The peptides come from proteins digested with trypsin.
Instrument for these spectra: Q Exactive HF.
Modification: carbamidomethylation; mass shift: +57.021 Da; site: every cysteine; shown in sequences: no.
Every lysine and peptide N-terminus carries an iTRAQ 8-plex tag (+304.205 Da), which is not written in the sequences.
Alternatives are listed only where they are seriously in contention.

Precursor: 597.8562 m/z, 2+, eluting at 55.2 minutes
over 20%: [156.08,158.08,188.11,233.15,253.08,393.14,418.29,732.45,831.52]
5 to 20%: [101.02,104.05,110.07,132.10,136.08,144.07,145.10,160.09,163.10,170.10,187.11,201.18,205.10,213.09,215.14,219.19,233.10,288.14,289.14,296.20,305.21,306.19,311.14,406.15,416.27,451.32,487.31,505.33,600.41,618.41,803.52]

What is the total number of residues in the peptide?
Residue count: 8.

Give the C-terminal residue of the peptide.
L/I, leucine or isoleucine.

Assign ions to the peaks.
y(1) +L 132.10; y(2) +T 233.15; b(1) +I 418.29; b(2) +S 505.33; b(3) +L 618.41; b(4) +N 732.45; b(5) +V 831.52; y(2)-H2O 215.14; b(2)-H2O 487.31; b(3)-H2O 600.41; imm(M) 104.05

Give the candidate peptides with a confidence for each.
  ISLNVMTL - near certain, 99%